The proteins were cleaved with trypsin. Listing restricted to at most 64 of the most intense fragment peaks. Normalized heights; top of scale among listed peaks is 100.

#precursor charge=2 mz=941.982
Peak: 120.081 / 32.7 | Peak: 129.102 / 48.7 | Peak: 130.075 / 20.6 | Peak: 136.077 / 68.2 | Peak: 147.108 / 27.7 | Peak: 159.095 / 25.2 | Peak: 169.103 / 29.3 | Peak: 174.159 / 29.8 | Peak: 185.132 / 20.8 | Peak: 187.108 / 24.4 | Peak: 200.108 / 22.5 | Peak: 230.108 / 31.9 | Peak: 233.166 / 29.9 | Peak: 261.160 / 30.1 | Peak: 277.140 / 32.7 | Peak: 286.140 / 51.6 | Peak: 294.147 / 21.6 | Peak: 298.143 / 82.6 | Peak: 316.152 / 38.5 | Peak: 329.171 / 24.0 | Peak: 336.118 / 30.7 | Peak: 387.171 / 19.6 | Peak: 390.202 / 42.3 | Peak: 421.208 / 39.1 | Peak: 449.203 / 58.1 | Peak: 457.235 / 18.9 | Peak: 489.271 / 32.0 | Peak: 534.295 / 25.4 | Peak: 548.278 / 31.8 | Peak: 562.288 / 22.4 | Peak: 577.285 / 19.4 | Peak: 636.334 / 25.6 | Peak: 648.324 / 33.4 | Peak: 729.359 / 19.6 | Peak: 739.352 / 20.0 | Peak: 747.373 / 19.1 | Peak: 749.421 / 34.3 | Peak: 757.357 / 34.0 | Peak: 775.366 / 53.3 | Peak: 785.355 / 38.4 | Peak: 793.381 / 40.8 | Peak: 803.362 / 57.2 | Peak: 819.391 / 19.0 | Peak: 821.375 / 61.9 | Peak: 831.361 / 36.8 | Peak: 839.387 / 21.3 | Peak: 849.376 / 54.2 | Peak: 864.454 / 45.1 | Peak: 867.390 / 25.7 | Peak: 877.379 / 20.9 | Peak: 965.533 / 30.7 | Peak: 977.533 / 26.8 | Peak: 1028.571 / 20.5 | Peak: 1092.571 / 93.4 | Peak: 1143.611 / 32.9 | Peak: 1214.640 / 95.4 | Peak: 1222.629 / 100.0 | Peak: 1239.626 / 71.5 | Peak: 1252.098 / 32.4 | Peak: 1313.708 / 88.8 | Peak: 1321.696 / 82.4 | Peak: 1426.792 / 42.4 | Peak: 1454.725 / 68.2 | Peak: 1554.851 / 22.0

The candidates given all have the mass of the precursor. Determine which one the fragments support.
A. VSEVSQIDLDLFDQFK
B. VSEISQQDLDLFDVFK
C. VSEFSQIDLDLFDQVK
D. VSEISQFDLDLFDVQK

VSEISQFDLDLFDVQK, option D.

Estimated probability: 90%
Labelled peaks: 120.081 -> immonium F, 129.102 -> y1-H2O+, 187.108 -> b2+, 298.143 -> b3-H2O+, 316.152 -> b3+, 457.235 -> internal-DLDL, 489.271 -> y4+, 636.334 -> y5+, 749.421 -> y6+, 864.454 -> y7+, 977.533 -> y8+, 1092.571 -> y9+, 1239.626 -> y10+, 1454.725 -> y12+
Likely also present: TAGVQIVADDLTVTNPLR (2+), giving 1028.571 -> y9+, 1143.611 -> y10+, 1214.640 -> y11+, 1313.708 -> y12+, 1426.792 -> y13+, 1554.851 -> y14+